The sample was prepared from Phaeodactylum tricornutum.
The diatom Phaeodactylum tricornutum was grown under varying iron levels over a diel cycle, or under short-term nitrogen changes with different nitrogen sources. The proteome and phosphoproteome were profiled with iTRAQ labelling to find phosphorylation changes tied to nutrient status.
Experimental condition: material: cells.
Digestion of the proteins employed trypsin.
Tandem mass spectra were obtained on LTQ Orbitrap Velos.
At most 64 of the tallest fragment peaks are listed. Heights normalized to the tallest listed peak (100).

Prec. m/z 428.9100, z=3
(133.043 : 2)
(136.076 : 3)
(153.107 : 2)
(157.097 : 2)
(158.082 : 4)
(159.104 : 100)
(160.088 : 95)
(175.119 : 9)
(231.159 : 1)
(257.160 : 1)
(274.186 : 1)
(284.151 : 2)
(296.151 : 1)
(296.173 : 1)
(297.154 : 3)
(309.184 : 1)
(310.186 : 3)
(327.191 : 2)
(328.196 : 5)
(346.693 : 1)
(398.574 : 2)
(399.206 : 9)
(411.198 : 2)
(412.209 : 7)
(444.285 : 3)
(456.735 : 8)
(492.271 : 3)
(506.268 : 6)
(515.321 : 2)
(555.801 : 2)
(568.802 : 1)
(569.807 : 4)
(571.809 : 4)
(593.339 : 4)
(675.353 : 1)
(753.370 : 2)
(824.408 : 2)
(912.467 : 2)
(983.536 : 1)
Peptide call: (itraq8)-RAC(cam)YGVVR [high]
PTMs: an iTRAQ 8-plex tag on the N-terminus and carbamidomethylation on C3 | Calculated mass: 1283.7075 Da | Matched intensity: 16% | Bonds covered: 6 of 7 | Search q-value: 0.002 | Taxon: Phaeodactylum tricornutum | Measured neutral mass: 1283.708 Da | Order not shown by the fragments: Y4-G5
Peak labels: Imm-C(cam) = 133.043, Imm-Y = 136.076, y1 = 175.119, b1(2+) = 231.159, y2-NH3 = 257.160, y2 = 274.186, b3(2+) = 346.693, b5(2+) = 456.735, b6(2+) = 506.268, b2-NH3 = 515.321, b7(2+) = 555.801, y5 = 593.339, b3-NH3 = 675.353, y6 = 753.370, y7 = 824.408, b5 = 912.467